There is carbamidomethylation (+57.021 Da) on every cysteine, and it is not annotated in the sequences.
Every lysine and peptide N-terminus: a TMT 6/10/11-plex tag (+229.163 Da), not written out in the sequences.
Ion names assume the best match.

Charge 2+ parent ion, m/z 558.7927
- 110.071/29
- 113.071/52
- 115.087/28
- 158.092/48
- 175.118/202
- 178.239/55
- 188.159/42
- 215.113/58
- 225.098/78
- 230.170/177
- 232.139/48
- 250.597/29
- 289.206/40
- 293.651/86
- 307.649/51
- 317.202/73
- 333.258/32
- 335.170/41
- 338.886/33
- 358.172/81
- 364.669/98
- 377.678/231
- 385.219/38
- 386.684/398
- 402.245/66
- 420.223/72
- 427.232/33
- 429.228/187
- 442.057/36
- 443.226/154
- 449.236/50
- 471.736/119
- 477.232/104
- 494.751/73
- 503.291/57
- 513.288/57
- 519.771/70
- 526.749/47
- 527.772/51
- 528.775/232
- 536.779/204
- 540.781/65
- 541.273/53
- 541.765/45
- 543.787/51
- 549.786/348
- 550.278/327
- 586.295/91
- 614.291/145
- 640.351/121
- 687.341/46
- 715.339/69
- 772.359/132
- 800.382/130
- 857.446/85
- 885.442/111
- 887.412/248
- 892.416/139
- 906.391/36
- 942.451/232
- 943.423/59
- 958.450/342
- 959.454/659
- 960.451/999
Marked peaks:
ion	m/z
y1	175.118
y2	232.139
y4	402.245
y5	503.291
y6	640.351
y7	800.382
b1	317.202
b2	477.232
b3	614.291
b4	715.339
b4++	358.172
b5	772.359
b5++	386.684
b6	885.442
b6++	443.226
b7++	471.736
y1-NH3	158.092
y2-NH3	215.113
y4-NH3	385.219
b5-H2O++	377.678
a1	289.206
a2	449.236
a3	586.295
a4	687.341
a6	857.446
precursor-H2O++	549.786
precursor-NH3++	550.278
imm H	110.071
tag ion	230.170
Shortlist: {"SCHTGLGR": 0.99}
Mods: only the fixed ones; Elemental formula: C42[13C]4H78N15[15N]O14S; Calculated monoisotopic mass: 1115.5709 Da; Mass error: -0.0 ppm; Neutral mass: 1115.571 Da

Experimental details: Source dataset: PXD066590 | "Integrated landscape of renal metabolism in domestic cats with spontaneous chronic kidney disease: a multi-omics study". The material is from Felis catus. Experimental condition: material: kidney medulla. Protein cleavage by trypsin. Instrument | Orbitrap Fusion Lumos.